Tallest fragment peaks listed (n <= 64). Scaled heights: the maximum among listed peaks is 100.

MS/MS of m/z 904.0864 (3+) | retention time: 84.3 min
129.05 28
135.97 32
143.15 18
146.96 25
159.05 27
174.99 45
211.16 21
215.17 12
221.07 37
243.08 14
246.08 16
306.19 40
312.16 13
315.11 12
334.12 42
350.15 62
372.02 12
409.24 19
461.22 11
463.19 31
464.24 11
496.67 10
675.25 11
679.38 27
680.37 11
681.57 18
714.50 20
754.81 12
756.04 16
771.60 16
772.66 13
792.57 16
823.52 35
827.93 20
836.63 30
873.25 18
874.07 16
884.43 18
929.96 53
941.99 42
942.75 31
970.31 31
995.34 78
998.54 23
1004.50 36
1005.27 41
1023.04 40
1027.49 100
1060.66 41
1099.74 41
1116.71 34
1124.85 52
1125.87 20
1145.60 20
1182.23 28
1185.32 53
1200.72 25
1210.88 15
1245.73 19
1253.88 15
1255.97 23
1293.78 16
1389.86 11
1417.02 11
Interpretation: YGEIEEMNVCDNLGDHLVGNVYVK
Match probability: 99%
PTMs: none
Formula: C117H180N30O40S2
Matched intensity: 35%
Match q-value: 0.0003
Order not shown by the fragments: Y1-G2, C10-D11, N12-L13, G14-V18, G19-V21
Annotated peaks: 129.05 y1-H2O, 135.97 Y immonium, 146.96 y1, 221.07 b2, 246.08 y2, 350.15 b3, 409.24 y3, 463.19 b4, 464.24 b4 M+1, 679.38 y6, 680.37 y6 M+1, 714.50 y13++, 756.04 b13++, 823.52 y15++, 873.25 y16++, 929.96 y17++, 995.34 y18++, 1124.85 y20++, 1200.72 y11, 1245.73 y22++

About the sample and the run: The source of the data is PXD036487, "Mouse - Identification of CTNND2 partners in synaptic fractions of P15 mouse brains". The biological material was derived from Mus musculus. Conditions of this sample: strain: Swiss; material: brain synaptic membrane fraction; time: postnatal day 15. The digest was prepared with trypsin. Note that the data were acquired on Orbitrap Fusion with HCD fragmentation. MS2 resolution: low (0.5 m/z tolerance).